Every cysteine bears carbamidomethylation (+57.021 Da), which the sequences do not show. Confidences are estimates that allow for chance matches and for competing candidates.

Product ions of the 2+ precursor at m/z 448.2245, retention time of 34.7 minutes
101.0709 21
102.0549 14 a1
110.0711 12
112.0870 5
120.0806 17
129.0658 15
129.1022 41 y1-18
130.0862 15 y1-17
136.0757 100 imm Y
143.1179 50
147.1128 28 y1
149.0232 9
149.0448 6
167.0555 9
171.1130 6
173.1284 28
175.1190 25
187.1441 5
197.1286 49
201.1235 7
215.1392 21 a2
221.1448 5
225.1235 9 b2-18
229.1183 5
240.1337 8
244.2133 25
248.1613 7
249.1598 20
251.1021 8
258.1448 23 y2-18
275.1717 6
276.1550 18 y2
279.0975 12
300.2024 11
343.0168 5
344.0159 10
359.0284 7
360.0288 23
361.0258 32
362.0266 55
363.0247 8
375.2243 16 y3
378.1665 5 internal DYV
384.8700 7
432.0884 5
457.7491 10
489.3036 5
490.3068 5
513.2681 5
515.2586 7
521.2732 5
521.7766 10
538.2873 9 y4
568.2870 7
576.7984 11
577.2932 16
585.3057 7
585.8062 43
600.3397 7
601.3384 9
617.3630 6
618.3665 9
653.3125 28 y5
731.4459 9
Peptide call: EIDYVEK
Reliability: 0.99
Mods: none
Molecular formula: C40H62N8O15
Precursor error: +1.1 ppm
Bonds covered: 5 of 6
Protein match: ethanolamine kinase (EHI_148580, C4LT28)
Residues: 208-214
Species: Entamoeba histolytica
Observed mass: 894.434 Da

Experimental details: The sample was taken from Entamoeba histolytica HM-1:IMSS. Experimental condition: strain: HM-1:IMSS; material: trophozoites; genotype: HA-EhRacM overexpression; treatment: DSP crosslinking; medium: BIS medium; extract: anti-HA co-immunoprecipitation eluate. For digestion, trypsin was used. Source instrument: Orbitrap Fusion Lumos.